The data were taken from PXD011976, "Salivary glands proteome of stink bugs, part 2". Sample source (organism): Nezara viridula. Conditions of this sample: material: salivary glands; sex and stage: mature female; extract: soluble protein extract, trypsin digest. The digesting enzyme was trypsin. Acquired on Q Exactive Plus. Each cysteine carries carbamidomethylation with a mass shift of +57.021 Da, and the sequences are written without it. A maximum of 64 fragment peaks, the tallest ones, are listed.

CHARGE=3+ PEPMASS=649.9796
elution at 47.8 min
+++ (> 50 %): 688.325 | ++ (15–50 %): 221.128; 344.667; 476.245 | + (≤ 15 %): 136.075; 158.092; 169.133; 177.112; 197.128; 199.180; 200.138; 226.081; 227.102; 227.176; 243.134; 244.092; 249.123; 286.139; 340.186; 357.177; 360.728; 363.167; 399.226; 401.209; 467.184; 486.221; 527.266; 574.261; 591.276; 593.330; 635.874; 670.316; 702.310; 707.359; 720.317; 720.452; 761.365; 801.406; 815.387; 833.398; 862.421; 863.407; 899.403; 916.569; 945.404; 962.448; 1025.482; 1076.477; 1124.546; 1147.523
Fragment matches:
y8+	688.33
y8++	344.67
y9+ +L	801.41
y9++	401.21
b2+ +TF	249.12
b3+ +N	363.17
b4+ +L	476.25
b5+ +D	591.28
b6+ +E	720.32
b7+ +L	833.40
b8+ +E	962.45
b9+ +N	1076.48
b10+ +A	1147.52
y8-H2O+	670.32
b5-NH3+	574.26
b6-H2O+	702.31
b7-H2O+	815.39
b8-NH3+	945.40
a2+	221.13
int(EN-H2O)	226.08
int(EL)	243.13
int(EN)	244.09
int(LEN)	357.18
int(ELEN)	486.22
Assignment: TFNLDELENALPDGGGTGK
Posterior probability: 0.99
Lower-ranked matches: none close
Mods: none | Intensity explained: 70% | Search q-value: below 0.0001 | Neutral mass: 1946.917 Da